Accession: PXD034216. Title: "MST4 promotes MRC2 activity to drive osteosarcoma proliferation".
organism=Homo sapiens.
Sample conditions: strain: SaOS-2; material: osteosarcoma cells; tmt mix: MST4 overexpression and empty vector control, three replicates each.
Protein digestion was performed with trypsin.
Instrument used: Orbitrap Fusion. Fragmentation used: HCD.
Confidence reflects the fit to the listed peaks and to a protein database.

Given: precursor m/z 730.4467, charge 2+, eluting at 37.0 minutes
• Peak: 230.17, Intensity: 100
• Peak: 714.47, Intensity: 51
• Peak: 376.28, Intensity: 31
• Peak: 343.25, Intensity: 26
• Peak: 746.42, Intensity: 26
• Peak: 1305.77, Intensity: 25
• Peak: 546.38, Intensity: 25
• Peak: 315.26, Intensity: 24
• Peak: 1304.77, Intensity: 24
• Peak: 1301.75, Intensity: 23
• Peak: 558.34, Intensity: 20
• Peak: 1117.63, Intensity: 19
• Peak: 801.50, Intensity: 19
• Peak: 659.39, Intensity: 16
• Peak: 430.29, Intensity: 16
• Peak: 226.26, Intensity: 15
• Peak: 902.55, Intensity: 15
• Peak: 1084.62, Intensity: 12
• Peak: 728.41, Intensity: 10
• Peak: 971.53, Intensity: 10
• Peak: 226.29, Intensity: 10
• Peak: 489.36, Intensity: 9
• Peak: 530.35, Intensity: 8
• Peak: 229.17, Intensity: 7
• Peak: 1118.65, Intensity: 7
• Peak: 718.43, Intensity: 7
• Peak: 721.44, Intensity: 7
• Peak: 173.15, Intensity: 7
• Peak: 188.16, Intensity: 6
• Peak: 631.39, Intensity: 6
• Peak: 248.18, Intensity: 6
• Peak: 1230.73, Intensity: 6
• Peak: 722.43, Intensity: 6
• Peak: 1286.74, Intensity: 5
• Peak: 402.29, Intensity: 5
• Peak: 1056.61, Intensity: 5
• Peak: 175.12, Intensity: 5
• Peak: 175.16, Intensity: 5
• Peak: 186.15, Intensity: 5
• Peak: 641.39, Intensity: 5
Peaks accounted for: 376.28 (y1 +K[TMT6plex]) | 489.36 (y2 +L) | 546.38 (y3 +G) | 714.47 (y5 +PA) | 801.50 (y6 +S) | 902.55 (y7 +T) | 1117.63 (y9 +SQ) | 343.25 (b1 +[TMT6plex]-L) | 430.29 (b2 +S) | 558.34 (b3 +Q) | 659.39 (b4 +T) | 746.42 (b5 +S) | 971.53 (b8 +PAG) | 1084.62 (b9 +L) | 641.39 (b4-H2O) | 728.41 (b5-H2O) | 315.26 (a1) | 402.29 (a2) | 530.35 (a3) | 718.43 (a5) | 721.44 (precursor-H2O²⁺) | 230.17 (intact tag)
Suggested sequence: [TMT6plex]-LSQTSPAGLK[TMT6plex]
Confidence: 99%
Next best: -
Modified residues: a TMT 6/10/11-plex tag on the N-terminus and a TMT 6/10/11-plex tag on K10
Elemental formula: C59[13C]8H116N14[15N]2O19
Calculated mass: 1458.8812 Da
Matched intensity: 73%
Backbone bonds with an ion: 8 of 9
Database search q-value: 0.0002
Source protein: Integrator complex subunit 5 (INTS5, Q6P9B9)
Protein's organism: Homo sapiens
Observed mass: 1458.879 Da
Order taken from the database: P6-A7